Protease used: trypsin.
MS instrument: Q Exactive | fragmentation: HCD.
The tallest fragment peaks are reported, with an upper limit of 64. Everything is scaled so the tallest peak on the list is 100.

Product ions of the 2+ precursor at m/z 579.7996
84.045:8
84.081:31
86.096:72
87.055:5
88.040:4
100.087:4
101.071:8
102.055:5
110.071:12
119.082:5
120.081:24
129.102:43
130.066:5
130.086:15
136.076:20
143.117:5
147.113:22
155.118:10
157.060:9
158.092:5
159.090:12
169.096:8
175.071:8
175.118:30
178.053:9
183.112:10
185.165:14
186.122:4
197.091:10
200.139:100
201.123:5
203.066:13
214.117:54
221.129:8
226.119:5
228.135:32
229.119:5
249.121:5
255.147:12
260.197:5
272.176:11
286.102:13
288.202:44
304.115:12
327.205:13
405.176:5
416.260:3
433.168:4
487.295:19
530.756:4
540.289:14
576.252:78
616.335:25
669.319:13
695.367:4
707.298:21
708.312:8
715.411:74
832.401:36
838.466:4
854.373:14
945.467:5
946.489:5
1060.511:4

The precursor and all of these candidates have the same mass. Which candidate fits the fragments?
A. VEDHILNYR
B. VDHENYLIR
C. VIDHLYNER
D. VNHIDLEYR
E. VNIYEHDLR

VNIYEHDLR, listed as E.

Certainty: almost certain
Assigned peaks: 175.118 [y1+], 288.202 [y2+], 540.289 [y4+], 669.319 [y5+], 832.401 [y6+], 945.467 [y7+], 214.117 [b2+], 327.205 [b3+], 158.092 [y1-NH3+], 197.091 [b2-NH3+], 854.373 [b7-NH3+], 186.122 [a2+], 84.045 [imm E-H2O], 86.096 [imm L/I], 87.055 [imm N], 88.040 [imm D], 102.055 [imm E], 110.071 [imm H], 136.076 [imm Y]